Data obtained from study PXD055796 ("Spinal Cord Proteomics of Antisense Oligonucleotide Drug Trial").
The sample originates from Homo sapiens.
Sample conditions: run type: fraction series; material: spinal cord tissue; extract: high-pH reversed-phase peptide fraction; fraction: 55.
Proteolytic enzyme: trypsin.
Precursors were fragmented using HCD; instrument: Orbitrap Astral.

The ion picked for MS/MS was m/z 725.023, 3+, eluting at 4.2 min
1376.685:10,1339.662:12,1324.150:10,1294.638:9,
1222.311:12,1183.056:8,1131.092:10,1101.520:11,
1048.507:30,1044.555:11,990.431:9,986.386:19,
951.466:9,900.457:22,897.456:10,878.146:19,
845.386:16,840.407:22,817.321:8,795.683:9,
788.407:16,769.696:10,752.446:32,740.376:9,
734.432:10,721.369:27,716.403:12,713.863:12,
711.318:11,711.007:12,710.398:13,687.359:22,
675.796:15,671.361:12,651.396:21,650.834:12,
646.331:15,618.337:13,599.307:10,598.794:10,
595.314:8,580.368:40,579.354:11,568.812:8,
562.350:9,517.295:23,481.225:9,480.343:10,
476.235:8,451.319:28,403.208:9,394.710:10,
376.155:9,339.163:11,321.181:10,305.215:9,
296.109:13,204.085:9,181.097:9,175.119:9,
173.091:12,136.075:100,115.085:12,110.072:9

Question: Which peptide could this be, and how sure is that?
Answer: [TMTpro]-PDTSTYC[Carbamidomethyl]YETAEK[TMTpro]
Probability: 0.99

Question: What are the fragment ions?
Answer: y1 451.319, y2 580.368, y3 651.396, y4 752.446, y6 1044.555, b2 517.295, b3 618.337, y2-H2O 562.350, y4-H2O 734.432, b4-H2O 687.359, b5-H2O 788.407, b6-H2O 951.466, imm. Y 136.075, cleaved tag 305.215

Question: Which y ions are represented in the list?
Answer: y1, y2, y3, y4 and y6.

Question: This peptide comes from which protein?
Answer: Microtubule-associated protein 1B (MAP1B, P46821), residues 2035 to 2047.

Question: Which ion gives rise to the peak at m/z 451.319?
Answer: m/z 451.319, ion y1, the last residue (K), charge 1+.